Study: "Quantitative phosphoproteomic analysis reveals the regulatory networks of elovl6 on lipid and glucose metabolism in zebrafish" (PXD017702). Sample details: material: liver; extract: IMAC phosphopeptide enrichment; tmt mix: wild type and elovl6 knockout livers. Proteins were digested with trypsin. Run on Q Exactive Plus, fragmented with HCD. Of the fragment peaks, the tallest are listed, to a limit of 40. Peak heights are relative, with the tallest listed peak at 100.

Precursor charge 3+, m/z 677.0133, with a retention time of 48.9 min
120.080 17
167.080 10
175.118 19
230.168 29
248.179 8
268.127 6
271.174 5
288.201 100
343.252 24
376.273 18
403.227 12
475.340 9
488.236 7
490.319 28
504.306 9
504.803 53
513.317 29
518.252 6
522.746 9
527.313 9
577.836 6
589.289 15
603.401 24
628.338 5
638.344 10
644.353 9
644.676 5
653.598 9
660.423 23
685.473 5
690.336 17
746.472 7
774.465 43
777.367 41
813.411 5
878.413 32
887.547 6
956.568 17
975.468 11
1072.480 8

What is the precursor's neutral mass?
The expression (m/z − 1.00728) × 3 evaluates to 2028.018 Da.

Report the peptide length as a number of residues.
Number of residues: 16.

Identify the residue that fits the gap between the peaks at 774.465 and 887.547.
A residue mass of 113.084, that of leucine or isoleucine (L/I), matches the observed gap of 113.082.

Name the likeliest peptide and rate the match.
[+229.1629]-IFIGNLS[+79.9663]PTSTADDLR
Confidence in the match: 99%
Next best: none in contention

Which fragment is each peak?
| m/z | ion |
|---|---|
| 175.12 | y_1 +R |
| 288.20 | y_2 +L |
| 403.23 | y_3 +D |
| 518.25 | y_4 +D |
| 589.29 | y_5 +A |
| 690.34 | y_6 +T |
| 777.37 | y_7 +S |
| 878.41 | y_8 +T |
| 975.47 | y_9 +P |
| 488.24 | y_9 2+ |
| 343.25 | b_1 +[+229.1629]-I |
| 490.32 | b_2 +F |
| 603.40 | b_3 +I |
| 660.42 | b_4 +G |
| 774.47 | b_5 +N |
| 887.55 | b_6 +L |
| 271.17 | y_2-NH3 |
| 522.75 | y_10-H3PO4 2+ |
| 956.57 | b_7-H3PO4 |
| 746.47 | a_5 |
| 644.35 | precursor-H3PO4 3+ |
| 120.08 | Imm-F |
| 230.17 | cleaved tag |

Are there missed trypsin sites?
Zero missed sites.